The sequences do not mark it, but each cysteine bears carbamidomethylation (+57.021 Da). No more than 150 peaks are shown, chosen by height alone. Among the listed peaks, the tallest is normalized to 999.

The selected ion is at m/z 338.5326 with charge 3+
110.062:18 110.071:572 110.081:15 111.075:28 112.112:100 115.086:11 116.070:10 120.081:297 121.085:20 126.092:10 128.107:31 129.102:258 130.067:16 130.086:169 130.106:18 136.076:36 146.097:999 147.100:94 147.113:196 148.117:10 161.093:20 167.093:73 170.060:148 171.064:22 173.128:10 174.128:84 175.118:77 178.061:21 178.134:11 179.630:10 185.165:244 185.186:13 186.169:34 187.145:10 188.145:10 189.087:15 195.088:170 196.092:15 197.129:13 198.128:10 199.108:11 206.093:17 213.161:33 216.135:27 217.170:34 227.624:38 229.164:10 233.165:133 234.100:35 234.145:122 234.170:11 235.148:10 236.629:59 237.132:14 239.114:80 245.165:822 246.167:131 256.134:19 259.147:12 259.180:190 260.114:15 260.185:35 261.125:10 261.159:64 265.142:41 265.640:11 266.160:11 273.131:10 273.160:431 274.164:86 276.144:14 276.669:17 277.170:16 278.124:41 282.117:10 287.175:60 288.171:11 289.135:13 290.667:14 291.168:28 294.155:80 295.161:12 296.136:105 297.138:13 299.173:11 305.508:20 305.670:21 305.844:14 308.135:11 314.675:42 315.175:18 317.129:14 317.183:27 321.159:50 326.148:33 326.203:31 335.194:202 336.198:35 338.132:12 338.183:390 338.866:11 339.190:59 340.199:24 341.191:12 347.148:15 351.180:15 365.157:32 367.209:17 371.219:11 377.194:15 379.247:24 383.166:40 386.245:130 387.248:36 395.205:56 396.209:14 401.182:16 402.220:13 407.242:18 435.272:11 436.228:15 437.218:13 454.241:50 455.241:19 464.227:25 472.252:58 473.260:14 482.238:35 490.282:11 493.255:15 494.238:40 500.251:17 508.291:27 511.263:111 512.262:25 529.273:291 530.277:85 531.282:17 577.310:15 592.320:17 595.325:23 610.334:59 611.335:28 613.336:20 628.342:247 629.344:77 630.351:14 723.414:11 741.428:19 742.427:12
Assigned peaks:
m/z 147.113: y1
m/z 234.145: y2
m/z 335.194: y3
m/z 472.252: y4
m/z 236.629: y4(2+)
m/z 529.273: y5
m/z 265.142: y5(2+)
m/z 628.342: y6
m/z 314.675: y6(2+)
m/z 741.428: y7
m/z 371.219: y7(2+)
m/z 126.092: b1
m/z 273.160: b2
m/z 386.245: b3
m/z 340.199: b6(2+)
m/z 129.102: y1-18
m/z 130.086: y1-17
m/z 216.135: y2-18
m/z 317.183: y3-18
m/z 454.241: y4-18
m/z 227.624: y4-18(2+)
m/z 511.263: y5-18
m/z 256.134: y5-18(2+)
m/z 610.334: y6-18
m/z 305.670: y6-18(2+)
m/z 723.414: y7-18
m/z 245.165: a2
m/z 161.093: internal-TS-28
m/z 167.093: internal-GH-28
m/z 185.165: internal-LV-28
m/z 189.087: internal-TS
m/z 195.088: internal-GH
m/z 213.161: internal-LV
m/z 233.165: internal-FL-28
m/z 239.114: internal-HT
m/z 261.159: internal-FL
m/z 278.124: internal-GHT-18
m/z 294.155: internal-VGH
m/z 296.136: internal-GHT
m/z 308.135: internal-HTS-18
m/z 326.148: internal-HTS
m/z 383.166: internal-GHTS
m/z 395.205: internal-VGHT
m/z 407.242: internal-LVGH
m/z 110.071: immonium H
m/z 120.081: immonium F
m/z 111.075: immonium H isotope
m/z 121.085: immonium F isotope
m/z 130.106: y1-18 isotope
m/z 148.117: y1 isotope
m/z 186.169: internal-LV-28 isotope
m/z 196.092: internal-GH isotope
m/z 234.170: internal-FL-28 isotope
m/z 235.148: y2 isotope
m/z 237.132: y4(2+) isotope
m/z 246.167: a2 isotope
m/z 274.164: b2 isotope
m/z 295.161: internal-VGH isotope
m/z 297.138: internal-GHT isotope
m/z 315.175: y6(2+) isotope
m/z 336.198: y3 isotope
m/z 387.248: b3 isotope
m/z 396.209: internal-VGHT isotope
m/z 455.241: y4-18 isotope
m/z 473.260: y4 isotope
m/z 512.262: y5-18 isotope
m/z 530.277: y5 isotope
m/z 531.282: y5 2nd isotope
m/z 611.335: y6-18 isotope
m/z 629.344: y6 isotope
m/z 630.351: y6 2nd isotope
m/z 742.427: y7 isotope
Candidate: (+26.02)-VFLVGHTSK (prob. 0.85); alternatively another sequence or form (prob. 0.15)
Mods: an acetaldehyde adduct on the N-terminus
Calculated mass: 1012.5706 Da
Mass error: +5.3 ppm
Share of listed intensity explained: 65%
Bonds covered: 8 of 8
Neutral mass: 1012.576 Da

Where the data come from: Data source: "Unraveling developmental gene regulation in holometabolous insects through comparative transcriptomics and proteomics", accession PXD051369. Species sampled: Bombyx mori. Experimental condition: material: whole animal; time: egg, freshly laid (white); stage: egg. enzyme=trypsin. Recorded with HCD fragmentation (instrument: Orbitrap Exploris 480).